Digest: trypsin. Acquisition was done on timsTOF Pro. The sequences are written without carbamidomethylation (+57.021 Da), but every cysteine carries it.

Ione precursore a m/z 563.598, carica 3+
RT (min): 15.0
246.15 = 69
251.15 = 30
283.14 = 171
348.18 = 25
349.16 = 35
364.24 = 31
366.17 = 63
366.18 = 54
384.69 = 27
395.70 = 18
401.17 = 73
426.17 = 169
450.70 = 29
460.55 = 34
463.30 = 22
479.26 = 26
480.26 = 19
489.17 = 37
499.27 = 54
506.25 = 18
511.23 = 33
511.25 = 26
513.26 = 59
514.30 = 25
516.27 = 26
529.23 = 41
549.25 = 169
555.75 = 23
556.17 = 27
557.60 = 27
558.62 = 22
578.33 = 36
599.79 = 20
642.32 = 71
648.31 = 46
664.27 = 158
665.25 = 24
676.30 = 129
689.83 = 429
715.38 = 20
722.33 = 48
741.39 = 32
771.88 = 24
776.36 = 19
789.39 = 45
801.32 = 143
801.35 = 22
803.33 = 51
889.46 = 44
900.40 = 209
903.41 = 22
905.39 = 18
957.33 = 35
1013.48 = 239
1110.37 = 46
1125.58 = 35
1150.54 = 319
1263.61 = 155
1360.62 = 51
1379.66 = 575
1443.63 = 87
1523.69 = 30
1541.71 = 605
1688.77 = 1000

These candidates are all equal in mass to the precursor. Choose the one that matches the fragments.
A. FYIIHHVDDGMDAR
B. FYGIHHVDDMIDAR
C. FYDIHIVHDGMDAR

Choose C, FYDIHIVHDGMDAR. Matching b and y ions: 8 for A, 5 for B and 18 for C.

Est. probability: 0.99
Assigned peaks: y2 246.15; a2 283.14; int(DIH) 366.17; y7++ 401.17; b3 426.17; y8++ 450.70; int(IHIV) 463.30; int(DIHI) 479.26; b8++ 513.26; y5 549.25; p-H2O+++ 557.60; y6 664.27; b5 676.30; y12++ 689.83; b12++ 722.33; b6 789.39; y7 801.32; y8 900.40; y9 1013.48; y10 1150.54; y11 1263.61; y12-H2O 1360.62; b12 1443.63; y13-H2O 1523.69; y13 1541.71; p 1688.77